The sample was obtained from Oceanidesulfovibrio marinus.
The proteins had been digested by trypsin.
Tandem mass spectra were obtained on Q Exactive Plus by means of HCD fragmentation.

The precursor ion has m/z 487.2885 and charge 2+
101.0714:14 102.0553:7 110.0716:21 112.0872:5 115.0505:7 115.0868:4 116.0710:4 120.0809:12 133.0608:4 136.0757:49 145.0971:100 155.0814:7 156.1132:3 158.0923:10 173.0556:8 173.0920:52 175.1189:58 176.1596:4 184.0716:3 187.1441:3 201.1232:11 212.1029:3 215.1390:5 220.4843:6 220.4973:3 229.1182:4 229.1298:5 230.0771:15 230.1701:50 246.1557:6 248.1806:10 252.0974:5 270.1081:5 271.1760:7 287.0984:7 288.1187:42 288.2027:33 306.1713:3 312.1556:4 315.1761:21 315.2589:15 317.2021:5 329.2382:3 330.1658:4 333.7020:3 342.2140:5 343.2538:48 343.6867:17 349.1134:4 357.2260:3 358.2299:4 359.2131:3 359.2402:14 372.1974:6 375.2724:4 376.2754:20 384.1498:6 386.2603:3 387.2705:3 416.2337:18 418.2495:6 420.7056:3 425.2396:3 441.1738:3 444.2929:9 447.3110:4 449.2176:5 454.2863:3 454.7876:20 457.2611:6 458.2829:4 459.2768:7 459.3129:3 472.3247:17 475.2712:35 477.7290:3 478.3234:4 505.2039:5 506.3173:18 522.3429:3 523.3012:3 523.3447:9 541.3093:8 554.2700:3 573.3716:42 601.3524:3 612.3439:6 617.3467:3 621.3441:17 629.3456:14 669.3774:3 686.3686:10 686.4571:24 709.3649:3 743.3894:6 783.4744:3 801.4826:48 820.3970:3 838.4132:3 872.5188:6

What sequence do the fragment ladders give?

Precursor record: m/z 487.2885 | charge 2+ | neutral mass 972.562 Da.

y series, read from the C-terminus, beginning at water plus a proton (19.018):
y1 175.1189: +156.1011 = R
y2 246.1557: +71.0368 = A
y3 359.2402: +113.0845 = L/I
y4 472.3247: +113.0845 = L/I
y5 573.3716: +101.0469 = T
y6 686.4571: +113.0855 = L/I
y7 801.4826: +115.0255 = D
y8 872.5188: +71.0362 = A
MH+ minus the last y ion: 101.05 = T

The b ladder begins at 1.007 (a proton) and is read from the N-terminus:
b2 173.0920: +172.0847 = possibly A + T
b3 288.1187: +115.0267 = D

Result: TADLTLLAR, 972.560 Da (calculated). Note that the steps do not separate L from I.

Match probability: 99%
Assigned peaks: 112.0872 (R-NH3 immonium), 145.0971 (a2), 155.0814 (b2-H2O), 158.0923 (y1-NH3), 173.0920 (b2), 175.1189 (y1), 229.1298 (y2-NH3), 246.1557 (y2), 270.1081 (b3-H2O), 288.1187 (b3), 312.1556 (internal-DLT-H2O), 330.1658 (internal-DLT), 342.2140 (y3-NH3), 359.2402 (y3), 472.3247 (y4), 573.3716 (y5), 686.4571 (y6), 783.4744 (y7-H2O), 801.4826 (y7), 872.5188 (y8)